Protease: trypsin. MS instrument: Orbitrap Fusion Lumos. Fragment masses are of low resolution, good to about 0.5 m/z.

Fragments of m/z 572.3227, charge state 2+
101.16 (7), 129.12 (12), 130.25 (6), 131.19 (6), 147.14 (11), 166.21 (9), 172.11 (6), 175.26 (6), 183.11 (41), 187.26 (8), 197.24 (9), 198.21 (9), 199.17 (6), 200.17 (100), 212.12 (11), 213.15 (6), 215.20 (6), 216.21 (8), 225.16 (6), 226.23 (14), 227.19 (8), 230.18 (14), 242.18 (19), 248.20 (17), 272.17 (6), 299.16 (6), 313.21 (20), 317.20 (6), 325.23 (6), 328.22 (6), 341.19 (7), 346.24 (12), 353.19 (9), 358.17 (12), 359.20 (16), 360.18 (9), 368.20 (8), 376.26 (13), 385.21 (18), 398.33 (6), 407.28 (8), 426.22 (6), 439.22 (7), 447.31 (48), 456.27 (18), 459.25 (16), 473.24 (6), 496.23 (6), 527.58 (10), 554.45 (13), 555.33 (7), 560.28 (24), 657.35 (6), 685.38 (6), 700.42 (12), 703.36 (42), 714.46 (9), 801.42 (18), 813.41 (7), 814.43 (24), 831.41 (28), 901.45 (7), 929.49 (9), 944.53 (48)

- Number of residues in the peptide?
  It contains 10 residues.

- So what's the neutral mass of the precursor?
  It is 1142.631 Da, since (m/z − 1.00728) × 2 gives that value.

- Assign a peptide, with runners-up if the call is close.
  AQLQE[Methyl]IAQTK
P(correct): 0.90

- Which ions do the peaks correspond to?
  y1: 147.14
y2: 248.20
y3: 376.26
y4: 447.31
y5: 560.28
y6: 703.36
y7: 831.41
y8: 944.53
b2: 200.17
b3: 313.21
y1-H2O: 129.12
y2-H2O: 230.18
y3-H2O: 358.17
y3-NH3: 359.20
y6-H2O: 685.38
y7-H2O: 813.41
y7-NH3: 814.43
b2-NH3: 183.11
a2: 172.11

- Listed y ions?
  y1, y2, y3, y4, y5, y6, y7 and y8.

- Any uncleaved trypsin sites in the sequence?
  Zero.